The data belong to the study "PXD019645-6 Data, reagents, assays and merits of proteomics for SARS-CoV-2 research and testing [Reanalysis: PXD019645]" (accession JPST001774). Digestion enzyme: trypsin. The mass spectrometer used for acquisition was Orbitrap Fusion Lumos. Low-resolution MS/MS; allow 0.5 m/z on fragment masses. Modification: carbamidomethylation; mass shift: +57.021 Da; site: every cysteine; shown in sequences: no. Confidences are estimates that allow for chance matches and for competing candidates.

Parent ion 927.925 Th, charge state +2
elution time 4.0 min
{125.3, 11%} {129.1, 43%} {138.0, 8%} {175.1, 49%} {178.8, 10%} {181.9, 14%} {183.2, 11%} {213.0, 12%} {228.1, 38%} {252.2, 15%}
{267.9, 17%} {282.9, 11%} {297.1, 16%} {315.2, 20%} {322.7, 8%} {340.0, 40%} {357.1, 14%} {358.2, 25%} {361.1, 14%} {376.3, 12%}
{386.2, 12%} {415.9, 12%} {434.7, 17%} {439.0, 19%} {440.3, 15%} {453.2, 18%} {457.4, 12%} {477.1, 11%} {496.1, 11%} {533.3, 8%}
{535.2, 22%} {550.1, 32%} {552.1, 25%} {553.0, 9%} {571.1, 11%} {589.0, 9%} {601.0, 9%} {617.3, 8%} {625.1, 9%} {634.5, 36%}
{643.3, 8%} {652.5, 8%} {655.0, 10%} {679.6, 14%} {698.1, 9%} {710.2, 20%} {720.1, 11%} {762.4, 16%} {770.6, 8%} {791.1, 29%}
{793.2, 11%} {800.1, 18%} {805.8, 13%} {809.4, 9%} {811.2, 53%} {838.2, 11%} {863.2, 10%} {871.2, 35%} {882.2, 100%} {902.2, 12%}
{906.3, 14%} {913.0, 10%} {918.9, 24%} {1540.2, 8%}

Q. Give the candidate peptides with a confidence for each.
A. INSSSVKQEATCCSQR (near certain, 99%)

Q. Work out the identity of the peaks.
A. 882.2 is y7, 811.2 is y6, 175.1 is y1, 228.1 is b2, 634.5 is y10^2, 871.2 is y15^2, 550.1 is y4, 918.9 is p-18^2, 315.2 is b3, 710.2 is y5, 297.1 is b3-18, 793.2 is y6-18, 571.1 is b6-17

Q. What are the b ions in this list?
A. b2 and b3.

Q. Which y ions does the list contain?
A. y1, y4, y5, y6, y7, y10 and y15.